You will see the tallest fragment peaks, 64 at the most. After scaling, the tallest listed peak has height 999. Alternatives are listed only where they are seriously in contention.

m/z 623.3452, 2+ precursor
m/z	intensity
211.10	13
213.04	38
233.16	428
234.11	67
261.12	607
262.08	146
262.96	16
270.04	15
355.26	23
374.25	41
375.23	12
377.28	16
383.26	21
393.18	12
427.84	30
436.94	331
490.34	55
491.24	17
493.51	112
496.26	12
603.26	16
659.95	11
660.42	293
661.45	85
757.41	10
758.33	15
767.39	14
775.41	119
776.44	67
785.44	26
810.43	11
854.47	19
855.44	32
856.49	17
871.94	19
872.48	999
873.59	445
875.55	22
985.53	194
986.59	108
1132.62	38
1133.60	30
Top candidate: IFLPDGLLDRS
ID confidence: near certain
Mods: none | Bonds covered: 6 of 10 | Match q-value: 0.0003 | Specificity: one end was not made by the enzyme
Marked peaks: 233.16 = a2, 261.12 = b2, 374.25 = b3, 375.23 = b3 isotope, 427.84 = y8-H2O^2, 436.94 = y8^2, 490.34 = y4, 491.24 = y4 isotope, 493.51 = y9^2, 660.42 = y6, 661.45 = y6 isotope, 757.41 = y7-H2O, 775.41 = y7, 776.44 = y7 isotope, 854.47 = y8-H2O, 855.44 = y8-NH3, 856.49 = y8-NH3 isotope, 872.48 = y8, 873.59 = y8 isotope, 985.53 = y9, 986.59 = y9 isotope, 1132.62 = y10, 1133.60 = y10 isotope

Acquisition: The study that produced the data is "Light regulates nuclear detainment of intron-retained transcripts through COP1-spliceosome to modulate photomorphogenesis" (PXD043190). Biological source: Arabidopsis thaliana. Recorded for this sample: genotype: DCS5 overexpression (YFP tag); treatment: immunoprecipitation bait DCS5 (YFP tag). Enzymatic digestion was performed using trypsin. Acquisition details: instrument Orbitrap Fusion, fragmentation HCD. Low-resolution MS/MS; allow 0.5 m/z on fragment masses.